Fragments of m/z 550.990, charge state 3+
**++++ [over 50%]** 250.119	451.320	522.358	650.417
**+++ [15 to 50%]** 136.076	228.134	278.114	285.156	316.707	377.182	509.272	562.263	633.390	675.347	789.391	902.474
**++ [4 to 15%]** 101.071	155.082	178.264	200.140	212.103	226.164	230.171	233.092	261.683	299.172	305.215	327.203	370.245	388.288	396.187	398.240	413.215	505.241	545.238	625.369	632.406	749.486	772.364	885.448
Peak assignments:
522.358: y2+
451.320: y1+
650.417: y3+
250.119: a2+
633.390: y3-NH3+
278.114: b2+
377.182: b3+
228.134: internal VQ
285.156: internal VQG
902.474: b8+
789.391: b7+
136.076: imm(Y)
675.347: b6+
562.263: b5+
632.406: y3-H2O+
749.486: y4+
413.215: internal QGIN
772.364: b7-NH3+
398.240: internal VQGI
200.140: internal VQ-CO
101.071: imm(Q)
305.215: tag ion
226.164: y1++
505.241: b4+
885.448: b8-NH3+
299.172: internal QGI
327.203: internal NLV
545.238: b5-NH3+
261.683: y2++
Possible identities: {"NYVQGINLVQAK[+304.2071]": 0.99}
PTMs: a TMTpro tag on K12
Share of listed intensity explained: 85%
Source protein: Large ribosomal subunit protein bL12m (Mrpl12, Q9DB15)
Position in protein: 154-165
Neutral mass: 1649.948 Da
Order not shown by the fragments: N1-Y2

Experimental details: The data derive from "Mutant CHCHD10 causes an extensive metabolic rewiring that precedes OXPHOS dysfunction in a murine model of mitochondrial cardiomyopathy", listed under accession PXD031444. Derived from Mus musculus. Conditions of this sample: material: heart. Protein digestion was performed with trypsin. Fragmentation was carried out by HCD, with Orbitrap Fusion Lumos as the instrument.